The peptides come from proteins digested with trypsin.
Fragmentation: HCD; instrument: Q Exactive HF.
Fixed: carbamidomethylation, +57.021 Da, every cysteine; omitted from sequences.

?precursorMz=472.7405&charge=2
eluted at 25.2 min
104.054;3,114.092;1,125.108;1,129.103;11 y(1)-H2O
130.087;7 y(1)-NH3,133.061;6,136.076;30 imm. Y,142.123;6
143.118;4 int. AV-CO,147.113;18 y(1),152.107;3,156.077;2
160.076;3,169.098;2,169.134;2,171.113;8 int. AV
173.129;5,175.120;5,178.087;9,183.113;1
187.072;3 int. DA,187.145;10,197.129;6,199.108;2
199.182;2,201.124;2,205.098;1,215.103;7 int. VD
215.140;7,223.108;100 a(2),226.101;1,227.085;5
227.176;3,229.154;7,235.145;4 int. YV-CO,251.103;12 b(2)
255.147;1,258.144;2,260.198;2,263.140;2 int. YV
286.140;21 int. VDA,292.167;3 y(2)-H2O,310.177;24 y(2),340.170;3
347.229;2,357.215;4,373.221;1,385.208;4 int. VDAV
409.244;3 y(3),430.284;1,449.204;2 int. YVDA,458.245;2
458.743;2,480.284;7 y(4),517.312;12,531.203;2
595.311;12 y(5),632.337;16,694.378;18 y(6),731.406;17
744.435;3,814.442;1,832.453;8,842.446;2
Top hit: SYVDAVYK (0.99)
Chemical formula: C44H65N9O14 | Calculated mass: 943.4651 Da | Mass error: +1.4 ppm | Explained intensity: 63% | Backbone bonds with an ion: 6 of 7 | Measured neutral mass: 943.466 Da | Termini: one end was not made by the enzyme | Order taken from the database: S1-Y2